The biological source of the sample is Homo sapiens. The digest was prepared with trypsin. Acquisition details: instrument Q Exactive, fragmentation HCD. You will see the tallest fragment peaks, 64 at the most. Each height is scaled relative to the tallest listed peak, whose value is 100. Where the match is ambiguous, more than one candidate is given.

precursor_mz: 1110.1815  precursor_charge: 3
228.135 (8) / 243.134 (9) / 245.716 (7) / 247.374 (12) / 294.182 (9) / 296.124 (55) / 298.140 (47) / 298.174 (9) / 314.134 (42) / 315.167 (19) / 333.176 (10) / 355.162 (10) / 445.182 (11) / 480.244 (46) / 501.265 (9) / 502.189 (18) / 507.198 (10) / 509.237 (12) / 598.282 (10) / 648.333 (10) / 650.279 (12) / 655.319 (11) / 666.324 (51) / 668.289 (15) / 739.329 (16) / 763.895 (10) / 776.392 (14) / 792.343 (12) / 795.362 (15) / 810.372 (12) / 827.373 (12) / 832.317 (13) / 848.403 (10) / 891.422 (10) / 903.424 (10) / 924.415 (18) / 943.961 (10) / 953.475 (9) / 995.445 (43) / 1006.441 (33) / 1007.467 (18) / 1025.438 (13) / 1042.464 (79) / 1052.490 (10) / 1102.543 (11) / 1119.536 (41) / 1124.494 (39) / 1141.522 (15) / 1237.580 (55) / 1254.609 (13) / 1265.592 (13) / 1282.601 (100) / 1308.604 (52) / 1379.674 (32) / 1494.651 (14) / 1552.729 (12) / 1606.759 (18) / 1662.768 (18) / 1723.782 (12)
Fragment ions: y3 +EGK (333.176), y4 +F (480.244), y5 +W (666.324), y6 +E (795.362), y7 +E (924.415), y8 +A (995.445), y9 +E (1124.494), y10 +L (1237.580), y11 +A (1308.604), y15 (1662.768), b4 (501.265), b5 +F (648.333), b6 +Q (776.392), b7 +D (891.422), b8 +D (1006.441), b9 +L (1119.536), b10 +Y (1282.601), b11 +P (1379.674), b12 +D (1494.651), b15 +TAG (1723.782), y3-H2O (315.167), b10-NH3 (1265.592), b12-NH3 2+ (739.329), LE internal (243.134), PDT-H2O internal (296.124), PEA internal (298.140), PDT internal (314.134), AGPE internal (355.162)
Peptide candidates:
* K[Carbamidomethyl]SDLFQDDLYPDTAGPEAALEAEEWFEGK	35%
* [Carbamidomethyl]-KSDLFQDDLYPDTAGPEAALEAEEWFEGK	20%
Neutral mass: 3327.523 Da